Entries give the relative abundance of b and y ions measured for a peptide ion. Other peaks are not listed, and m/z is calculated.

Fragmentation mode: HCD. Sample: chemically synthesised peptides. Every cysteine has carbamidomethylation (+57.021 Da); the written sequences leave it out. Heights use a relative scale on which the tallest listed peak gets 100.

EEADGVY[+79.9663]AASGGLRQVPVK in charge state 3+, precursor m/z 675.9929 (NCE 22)
259.092	12	b2
330.130	4	b3
343.234	3	y3
445.157	3	b4
477.298	3	y9^2+
520.814	7	y10^2+
556.333	6	y11^2+
591.851	16	y12^2+
601.246	2	b6
713.366	100	y13^2+
762.900	15	y14^2+
791.411	67	y15^2+
848.925	33	y16^2+
884.443	41	y17^2+

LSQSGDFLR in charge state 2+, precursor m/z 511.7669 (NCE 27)
175.119	10	y1
201.123	20	b2
288.203	7	y2
329.182	2	b3
411.709	18	y7^2+
416.214	4	b4
435.271	16	y3
455.225	9	y8^2+
550.298	6	y4
607.320	40	y5
694.352	100	y6
822.410	47	y7
909.442	50	y8

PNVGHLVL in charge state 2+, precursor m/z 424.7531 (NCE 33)
132.102	13	y1
212.103	16	b2
231.170	10	y2
253.130	31	b5^2+
309.672	27	b6^2+
311.171	6	b3
359.206	2	b7^2+
368.193	5	b4
481.313	3	y4
505.252	100	b5
538.335	3	y5
618.336	26	b6
637.403	1	y6
717.404	2	b7
751.446	4	y7

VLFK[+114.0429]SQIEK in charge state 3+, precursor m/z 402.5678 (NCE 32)
147.113	37	y1
213.160	28	b2
259.153	4	y4^2+
276.155	29	y2
389.239	26	y3
423.738	7	y6^2+
497.272	24	y7^2+
517.298	9	y4
553.814	2	y8^2+
604.330	100	y5
846.468	27	y6
993.536	7	y7

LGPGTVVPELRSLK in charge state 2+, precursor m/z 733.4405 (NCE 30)
147.113	4	y1
171.113	2	b2
325.187	3	b4
347.229	1	y3
426.235	2	b5
503.330	2	y4
525.303	7	b6
571.351	2	y10^2+
599.861	1	y11^2+
616.414	10	y5
624.372	7	b7
648.388	45	y12^2+
660.388	1	b13^2+
676.898	24	y13^2+
745.457	2	y6
842.509	100	y7
941.578	44	y8
1040.646	21	y9
1141.694	8	y10
1198.715	7	y11
1319.768	1	b13